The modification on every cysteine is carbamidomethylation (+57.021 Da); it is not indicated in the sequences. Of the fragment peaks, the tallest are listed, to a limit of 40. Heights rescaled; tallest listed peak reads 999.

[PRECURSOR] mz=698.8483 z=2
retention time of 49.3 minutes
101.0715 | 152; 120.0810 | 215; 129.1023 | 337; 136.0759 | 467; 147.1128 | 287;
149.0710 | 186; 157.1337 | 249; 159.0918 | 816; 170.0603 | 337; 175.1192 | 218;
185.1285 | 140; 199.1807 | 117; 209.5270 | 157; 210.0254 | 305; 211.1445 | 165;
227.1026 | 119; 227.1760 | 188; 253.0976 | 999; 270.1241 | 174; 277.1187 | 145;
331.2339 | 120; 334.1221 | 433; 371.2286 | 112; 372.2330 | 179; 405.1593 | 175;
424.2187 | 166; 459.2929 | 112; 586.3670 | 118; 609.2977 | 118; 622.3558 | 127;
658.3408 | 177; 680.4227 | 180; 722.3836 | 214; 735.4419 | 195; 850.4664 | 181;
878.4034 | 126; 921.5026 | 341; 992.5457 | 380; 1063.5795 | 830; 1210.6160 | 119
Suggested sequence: WM[+15.9949]AAADLYQALK (prob. 99%)
Modifications: oxidation on M2
Chemical formula: C64H97N15O18S
Matched intensity: 55%
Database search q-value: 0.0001
Source protein: Histidinol-phosphate aminotransferase (hisC, P73807)
Protein positions: 295-306
Measured neutral mass: 1395.682 Da
Order taken from the database: A10-L11
Peak labels:
101.0715 | 152 = Q immonium; 120.0810 | 215 = none; 129.1023 | 337 = y1-H2O; 136.0759 | 467 = Y immonium; 147.1128 | 287 = y1;
149.0710 | 186 = none; 157.1337 | 249 = internal AL-CO; 159.0918 | 816 = W immonium; 170.0603 | 337 = none; 175.1192 | 218 = none;
185.1285 | 140 = internal AL; 199.1807 | 117 = none; 209.5270 | 157 = none; 210.0254 | 305 = none; 211.1445 | 165 = none;
227.1026 | 119 = none; 227.1760 | 188 = none; 253.0976 | 999 = none; 270.1241 | 174 = b2-CH4SO; 277.1187 | 145 = none;
331.2339 | 120 = y3; 334.1221 | 433 = b2; 371.2286 | 112 = none; 372.2330 | 179 = none; 405.1593 | 175 = b3;
424.2187 | 166 = none; 459.2929 | 112 = y4; 586.3670 | 118 = none; 609.2977 | 118 = none; 622.3558 | 127 = y5;
658.3408 | 177 = none; 680.4227 | 180 = none; 722.3836 | 214 = none; 735.4419 | 195 = y6; 850.4664 | 181 = y7;
878.4034 | 126 = none; 921.5026 | 341 = y8; 992.5457 | 380 = y9; 1063.5795 | 830 = y10; 1210.6160 | 119 = y11

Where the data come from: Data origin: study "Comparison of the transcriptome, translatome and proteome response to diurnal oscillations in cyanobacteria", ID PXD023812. Sample: Synechocystis sp. PCC 6803 substr. GT-I. Recorded for this sample: strain: PCC 6803 substrain GT-I; material: cells; medium: BG-11; setting: turbidostat photobioreactor, artificial day-night light regime, 7% CO2. The digestion used trypsin. The instrument in this experiment was Q Exactive HF; ions were fragmented by HCD.